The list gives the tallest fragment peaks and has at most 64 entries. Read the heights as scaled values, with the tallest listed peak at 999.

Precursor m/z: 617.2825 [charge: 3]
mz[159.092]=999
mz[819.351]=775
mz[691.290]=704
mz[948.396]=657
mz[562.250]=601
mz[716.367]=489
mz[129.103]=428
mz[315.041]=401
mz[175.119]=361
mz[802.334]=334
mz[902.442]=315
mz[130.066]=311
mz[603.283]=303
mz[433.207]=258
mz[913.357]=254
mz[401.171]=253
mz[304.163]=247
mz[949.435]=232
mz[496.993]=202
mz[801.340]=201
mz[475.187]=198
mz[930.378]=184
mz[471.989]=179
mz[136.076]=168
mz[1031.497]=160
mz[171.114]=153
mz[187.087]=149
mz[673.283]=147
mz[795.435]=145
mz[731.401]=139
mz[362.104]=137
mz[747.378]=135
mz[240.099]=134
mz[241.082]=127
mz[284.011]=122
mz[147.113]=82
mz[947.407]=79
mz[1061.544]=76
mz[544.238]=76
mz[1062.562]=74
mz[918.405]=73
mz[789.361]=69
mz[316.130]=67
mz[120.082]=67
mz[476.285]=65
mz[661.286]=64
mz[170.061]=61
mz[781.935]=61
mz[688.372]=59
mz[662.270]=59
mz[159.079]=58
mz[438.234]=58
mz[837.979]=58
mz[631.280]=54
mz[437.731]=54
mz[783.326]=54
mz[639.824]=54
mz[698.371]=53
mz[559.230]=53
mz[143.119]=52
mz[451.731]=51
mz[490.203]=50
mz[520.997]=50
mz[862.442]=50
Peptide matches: {"IKDMDLWEQQ[Deamidated]EEER": "98%"}
Modified residues: deamidation on Q10
Monoisotopic mass: 1848.8200 Da
Cleavages seen: 9 of 13
Organism: Homo sapiens
Observed mass: 1848.826 Da
Stretches of unproven order: I1-D5
Assigned peaks:
- 159.092: imm W
- 175.119: y1
- 304.163: y2
- 316.130: internal-WE
- 362.104: internal-DMD
- 401.171: y6-H2O++
- 433.207: y3
- 451.731: b7++
- 475.187: internal-DMDL
- 490.203: internal-KDMD
- 544.238: y4-H2O
- 559.230: y8-NH3++
- 562.250: y4
- 603.283: b5
- 673.283: y5-H2O
- 688.372: a6
- 691.290: y5
- 716.367: b6
- 801.340: y6-H2O
- 802.334: y6-NH3
- 819.351: y6
- 902.442: b7
- 930.378: y7-H2O
- 948.396: y7
- 1031.497: b8

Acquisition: Taxon: Homo sapiens. Protease: trypsin. Peptides were fragmented with HCD.